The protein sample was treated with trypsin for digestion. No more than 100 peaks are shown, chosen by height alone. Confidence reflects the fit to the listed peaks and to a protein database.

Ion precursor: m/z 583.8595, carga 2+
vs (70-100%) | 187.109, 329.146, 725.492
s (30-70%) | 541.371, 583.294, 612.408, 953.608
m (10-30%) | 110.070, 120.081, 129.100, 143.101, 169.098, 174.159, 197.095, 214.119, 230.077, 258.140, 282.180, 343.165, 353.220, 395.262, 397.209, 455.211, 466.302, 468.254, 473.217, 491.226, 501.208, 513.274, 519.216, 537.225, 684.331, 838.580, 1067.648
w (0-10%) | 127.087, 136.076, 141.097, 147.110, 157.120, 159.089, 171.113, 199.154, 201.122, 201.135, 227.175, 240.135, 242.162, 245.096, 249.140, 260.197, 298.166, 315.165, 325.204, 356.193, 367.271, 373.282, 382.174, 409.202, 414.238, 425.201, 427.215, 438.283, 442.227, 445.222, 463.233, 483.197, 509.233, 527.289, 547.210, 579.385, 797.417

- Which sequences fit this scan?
  VNDIIAPALIK (99%)

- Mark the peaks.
  197.10 (b2-NH3) | 214.12 (b2) | 240.14 (internal-APA) | 260.20 (y2) | 282.18 (internal-IAP) | 329.15 (b3) | 353.22 (internal-IAPA) | 373.28 (y3) | 414.24 (a4) | 425.20 (b4-NH3) | 442.23 (b4) | 541.37 (y5) | 612.41 (y6) | 725.49 (y7) | 838.58 (y8) | 953.61 (y9) | 1067.65 (y10)

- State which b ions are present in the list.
  b2, b3 and b4.

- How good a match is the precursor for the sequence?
  The mass error is -2.2 ppm, as the calculated m/z is 583.8608.

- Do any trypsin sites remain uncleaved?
  No missed sites.

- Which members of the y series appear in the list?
  y2, y3, y5, y6, y7, y8, y9 and y10.